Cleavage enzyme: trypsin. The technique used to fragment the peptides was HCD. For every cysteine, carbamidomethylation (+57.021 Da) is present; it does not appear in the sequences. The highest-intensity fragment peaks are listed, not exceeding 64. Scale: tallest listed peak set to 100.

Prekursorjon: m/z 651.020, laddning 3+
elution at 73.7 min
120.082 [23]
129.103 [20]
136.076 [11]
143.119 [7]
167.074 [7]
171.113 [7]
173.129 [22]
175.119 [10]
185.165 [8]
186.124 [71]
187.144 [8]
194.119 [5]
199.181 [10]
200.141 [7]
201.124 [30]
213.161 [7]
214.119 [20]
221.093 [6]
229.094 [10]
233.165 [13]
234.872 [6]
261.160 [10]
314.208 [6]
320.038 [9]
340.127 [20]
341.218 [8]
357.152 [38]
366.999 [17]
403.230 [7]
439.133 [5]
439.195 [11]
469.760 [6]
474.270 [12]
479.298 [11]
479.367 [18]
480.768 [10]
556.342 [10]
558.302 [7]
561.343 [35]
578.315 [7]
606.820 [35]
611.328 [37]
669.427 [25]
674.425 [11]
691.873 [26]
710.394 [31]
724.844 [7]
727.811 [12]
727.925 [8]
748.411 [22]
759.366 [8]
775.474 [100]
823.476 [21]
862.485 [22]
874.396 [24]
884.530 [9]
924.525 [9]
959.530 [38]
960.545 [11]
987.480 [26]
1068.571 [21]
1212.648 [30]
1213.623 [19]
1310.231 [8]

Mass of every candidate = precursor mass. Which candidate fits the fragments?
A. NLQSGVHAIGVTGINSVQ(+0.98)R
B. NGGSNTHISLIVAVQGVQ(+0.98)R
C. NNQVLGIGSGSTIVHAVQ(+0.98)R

C (NNQVLGIGSGSTIVHAVQ(+0.98)R). A count of matched b and y ions gives 2 for A, 3 for B and 15 for C.

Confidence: very high, 99%
Peak assignments: {"175.12": "y1", "229.09": "b2", "314.21": "int(TIV)", "340.13": "b3-NH3", "341.22": "int(QVL)", "357.15": "b3", "403.23": "y3", "439.20": "b4-NH3", "474.27": "y4", "578.32": "y11++", "606.82": "y12++", "611.33": "y5", "691.87": "y14++", "710.39": "y6", "748.41": "y15++", "823.48": "y7", "924.53": "y8", "1068.57": "y10", "1212.65": "y12"}